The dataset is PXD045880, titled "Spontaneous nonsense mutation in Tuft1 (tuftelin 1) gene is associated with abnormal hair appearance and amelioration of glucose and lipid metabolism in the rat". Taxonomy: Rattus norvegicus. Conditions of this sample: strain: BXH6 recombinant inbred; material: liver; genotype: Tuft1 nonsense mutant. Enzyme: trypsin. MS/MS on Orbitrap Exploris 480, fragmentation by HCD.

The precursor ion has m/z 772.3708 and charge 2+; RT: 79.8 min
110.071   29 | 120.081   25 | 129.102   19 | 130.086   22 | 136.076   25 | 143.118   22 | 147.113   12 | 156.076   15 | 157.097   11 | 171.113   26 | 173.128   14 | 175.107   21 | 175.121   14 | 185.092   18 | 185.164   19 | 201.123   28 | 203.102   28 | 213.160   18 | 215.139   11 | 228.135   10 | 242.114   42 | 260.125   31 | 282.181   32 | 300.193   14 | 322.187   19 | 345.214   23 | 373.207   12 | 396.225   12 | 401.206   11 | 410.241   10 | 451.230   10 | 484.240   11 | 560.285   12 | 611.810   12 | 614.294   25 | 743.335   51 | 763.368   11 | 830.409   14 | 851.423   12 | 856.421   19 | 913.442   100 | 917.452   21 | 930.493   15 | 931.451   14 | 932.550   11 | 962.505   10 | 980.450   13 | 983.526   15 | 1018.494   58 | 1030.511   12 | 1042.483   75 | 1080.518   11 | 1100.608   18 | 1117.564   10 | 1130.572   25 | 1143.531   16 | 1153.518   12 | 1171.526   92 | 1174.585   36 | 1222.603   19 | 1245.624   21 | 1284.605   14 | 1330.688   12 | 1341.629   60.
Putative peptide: TTGLEEGIEYEFR [secure]
Mods: none
Molecular formula: C68H102N16O25
Monoisotopic mass: 1542.7202 Da
Mass error: +4.4 ppm
From protein: Titin (Ttn, A0A8I5ZUN3)
Protein's organism: Rattus norvegicus
Order not shown by the fragments: none
Peak annotations: 120.081 (imm(F)); 136.076 (imm(Y)); 143.118 (int GL-CO); 171.113 (int GL); 175.107 (a2); 175.121 (y1); 185.092 (b2-H2O); 203.102 (b2); 242.114 (b3-H2O); 260.125 (b3); 322.187 (y2); 345.214 (a4); 373.207 (b4); 401.206 (int TGLE); 451.230 (y3); 484.240 (b5-H2O); 614.294 (y4); 743.335 (y5); 763.368 (parent-H2O++); 856.421 (y6); 913.442 (y7); 1042.483 (y8); 1153.518 (y9-H2O); 1171.526 (y9); 1284.605 (y10); 1341.629 (y11)